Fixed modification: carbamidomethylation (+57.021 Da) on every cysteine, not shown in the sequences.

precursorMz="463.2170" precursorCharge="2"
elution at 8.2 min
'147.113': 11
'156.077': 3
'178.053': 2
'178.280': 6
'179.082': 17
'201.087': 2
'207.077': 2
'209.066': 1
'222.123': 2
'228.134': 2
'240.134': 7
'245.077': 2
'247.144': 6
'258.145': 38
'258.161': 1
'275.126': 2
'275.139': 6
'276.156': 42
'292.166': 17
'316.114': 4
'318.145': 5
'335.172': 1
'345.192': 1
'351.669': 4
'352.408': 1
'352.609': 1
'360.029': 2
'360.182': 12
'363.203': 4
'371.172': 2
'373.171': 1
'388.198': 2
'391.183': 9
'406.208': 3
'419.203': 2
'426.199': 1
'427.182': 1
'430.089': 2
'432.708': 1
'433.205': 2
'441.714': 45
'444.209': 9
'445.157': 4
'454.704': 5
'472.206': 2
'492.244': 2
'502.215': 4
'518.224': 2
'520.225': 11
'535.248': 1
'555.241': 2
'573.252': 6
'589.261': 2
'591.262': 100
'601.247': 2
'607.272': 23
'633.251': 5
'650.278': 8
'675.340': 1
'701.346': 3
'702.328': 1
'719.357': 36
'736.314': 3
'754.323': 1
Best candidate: [Carbamyl]-YKAEDEK
Probability: 0.85
Other contenders: something else [0.15]
PTMs: carbamylation on the N-terminus; Molecular formula: C39H60N10O16; Calculated mass: 924.4189 Da; Precursor error: +0.6 ppm; Backbone bonds with an ion: 6 of 6; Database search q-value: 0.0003; Precursor neutral mass: 924.419 Da; Order taken from the database: none
Annotated peaks:
'147.113': 11 "y1+"
'156.077': 3 "unassigned"
'178.053': 2 "unassigned"
'178.280': 6 "unassigned"
'179.082': 17 "a1+"
'201.087': 2 "int. AE"
'207.077': 2 "b1+"
'209.066': 1 "unassigned"
'222.123': 2 "unassigned"
'228.134': 2 "unassigned"
'240.134': 7 "unassigned"
'245.077': 2 "int. ED"
'247.144': 6 "unassigned"
'258.145': 38 "y2-H2O+"
'258.161': 1 "unassigned"
'275.126': 2 "unassigned"
'275.139': 6 "unassigned"
'276.156': 42 "y2+"
'292.166': 17 "unassigned"
'316.114': 4 "int. AED"
'318.145': 5 "b2-NH3+"
'335.172': 1 "b2+"
'345.192': 1 "unassigned"
'351.669': 4 "y6-NH3++"
'352.408': 1 "unassigned"
'352.609': 1 "unassigned"
'360.029': 2 "unassigned"
'360.182': 12 "y6++"
'363.203': 4 "unassigned"
'371.172': 2 "unassigned"
'373.171': 1 "y3-H2O+"
'388.198': 2 "b3-H2O+"
'391.183': 9 "y3+"
'406.208': 3 "b3+"
'419.203': 2 "unassigned"
'426.199': 1 "unassigned"
'427.182': 1 "unassigned"
'430.089': 2 "unassigned"
'432.708': 1 "unassigned"
'433.205': 2 "unassigned"
'441.714': 45 "unassigned"
'444.209': 9 "int. KAED"
'445.157': 4 "int. AEDE"
'454.704': 5 "p-NH3++"
'472.206': 2 "unassigned"
'492.244': 2 "unassigned"
'502.215': 4 "y4-H2O+"
'518.224': 2 "b4-NH3+"
'520.225': 11 "y4+"
'535.248': 1 "b4+"
'555.241': 2 "unassigned"
'573.252': 6 "y5-H2O+"
'589.261': 2 "unassigned"
'591.262': 100 "y5+"
'601.247': 2 "unassigned"
'607.272': 23 "unassigned"
'633.251': 5 "b5-NH3+"
'650.278': 8 "b5+"
'675.340': 1 "unassigned"
'701.346': 3 "y6-H2O+"
'702.328': 1 "y6-NH3+"
'719.357': 36 "y6+"
'736.314': 3 "unassigned"
'754.323': 1 "unassigned"

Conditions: The study covers Homo sapiens and Mus musculus. Sample conditions: genotype: JMJD5 wild type. Proteins were digested with trypsin. MS/MS on Orbitrap Fusion Lumos, fragmentation by HCD.